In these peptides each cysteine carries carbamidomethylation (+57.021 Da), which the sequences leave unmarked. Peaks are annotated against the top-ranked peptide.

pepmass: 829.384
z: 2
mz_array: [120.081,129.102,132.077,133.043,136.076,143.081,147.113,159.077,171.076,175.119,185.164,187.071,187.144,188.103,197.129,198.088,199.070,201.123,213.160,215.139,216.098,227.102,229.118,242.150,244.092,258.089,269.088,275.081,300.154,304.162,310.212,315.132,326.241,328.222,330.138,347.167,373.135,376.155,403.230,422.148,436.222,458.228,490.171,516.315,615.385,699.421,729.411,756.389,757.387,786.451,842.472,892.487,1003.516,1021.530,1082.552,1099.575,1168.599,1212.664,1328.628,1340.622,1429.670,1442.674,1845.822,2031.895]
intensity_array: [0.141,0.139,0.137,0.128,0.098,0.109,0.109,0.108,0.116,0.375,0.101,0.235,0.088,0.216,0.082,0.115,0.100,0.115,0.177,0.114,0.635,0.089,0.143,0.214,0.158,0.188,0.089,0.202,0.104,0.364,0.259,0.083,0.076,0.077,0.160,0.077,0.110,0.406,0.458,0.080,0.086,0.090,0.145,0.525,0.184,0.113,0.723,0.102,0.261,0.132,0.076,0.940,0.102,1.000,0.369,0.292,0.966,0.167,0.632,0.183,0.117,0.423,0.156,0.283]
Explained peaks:
m/z 175.12: y1 +R
m/z 304.16: y2 +E
m/z 403.23: y3 +V
m/z 516.32: y4 +L
m/z 615.39: y5 +V
m/z 892.49: y7 +YN
m/z 1021.53: y8 +E
m/z 1168.60: y9 +F
m/z 1328.63: y10 +C
m/z 1442.67: y11 +N
m/z 216.10: b2 +NT
m/z 330.14: b3 +N
m/z 490.17: b4 +C
m/z 1003.52: y8-18
m/z 198.09: b2-18
m/z 199.07: b2-17
m/z 188.10: a2
m/z 185.16: internal VL-28
m/z 201.12: internal VE-28
m/z 213.16: internal VL
m/z 229.12: internal VE
m/z 275.08: internal NC
m/z 422.15: internal NCF
m/z 120.08: immonium F
m/z 133.04: immonium C(cam)
m/z 136.08: immonium Y
Sequences that fit: {"NTNCFEYNVLVER": "near certain"}
Mods: only the fixed ones; Elemental formula: C71H108N20O24S; Share of listed intensity explained: 57%; Bonds covered: 10 of 12; Taxon: Nematostella vectensis; Order not shown by the fragments: N1-T2, Y7-N8

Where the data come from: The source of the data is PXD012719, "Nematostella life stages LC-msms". Material from Nematostella vectensis was analysed. The proteins had been digested by trypsin. What were the spectra measured on? Q Exactive. Charge deconvolution was applied to those fragments whose charge was readable.